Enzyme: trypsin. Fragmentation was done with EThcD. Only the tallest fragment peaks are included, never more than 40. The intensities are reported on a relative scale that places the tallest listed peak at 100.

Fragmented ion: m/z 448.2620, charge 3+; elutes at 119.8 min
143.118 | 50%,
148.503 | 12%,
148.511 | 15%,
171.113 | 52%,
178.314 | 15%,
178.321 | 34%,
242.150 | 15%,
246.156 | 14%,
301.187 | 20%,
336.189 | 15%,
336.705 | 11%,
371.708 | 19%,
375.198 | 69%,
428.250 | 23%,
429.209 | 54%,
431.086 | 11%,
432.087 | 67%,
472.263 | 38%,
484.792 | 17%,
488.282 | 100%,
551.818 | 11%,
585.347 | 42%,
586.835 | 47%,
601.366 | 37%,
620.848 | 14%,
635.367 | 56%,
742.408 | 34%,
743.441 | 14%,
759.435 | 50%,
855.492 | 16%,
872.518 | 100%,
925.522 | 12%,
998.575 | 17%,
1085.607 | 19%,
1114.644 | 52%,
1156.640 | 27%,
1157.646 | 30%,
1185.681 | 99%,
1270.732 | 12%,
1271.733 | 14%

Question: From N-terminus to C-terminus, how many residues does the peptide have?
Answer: A total of 14 residues.

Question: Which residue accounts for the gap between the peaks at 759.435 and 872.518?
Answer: The residue matching the gap of 113.083 is leucine or isoleucine (L/I), residue mass 113.084.

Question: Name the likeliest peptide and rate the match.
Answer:
1) GIASASLAAILEAR: 99%

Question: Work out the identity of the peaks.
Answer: 246.156 (y2), 375.198 (y3), 488.282 (y4), 601.366 (y5), 301.187 (y5²⁺), 336.705 (y6²⁺), 743.441 (y7), 586.835 (y12²⁺), 472.263 (z4), 585.347 (z5), 998.575 (z10), 1085.607 (z11), 1156.640 (z12), 635.367 (z13²⁺), 171.113 (b2), 242.150 (b3), 742.408 (b9), 855.492 (b10), 759.435 (c9), 872.518 (c10), 1114.644 (c12), 1185.681 (c13), 1157.646 (z12+H), 1270.732 (z13+H), 143.118 (a2), 1271.733 (z13+H M+1)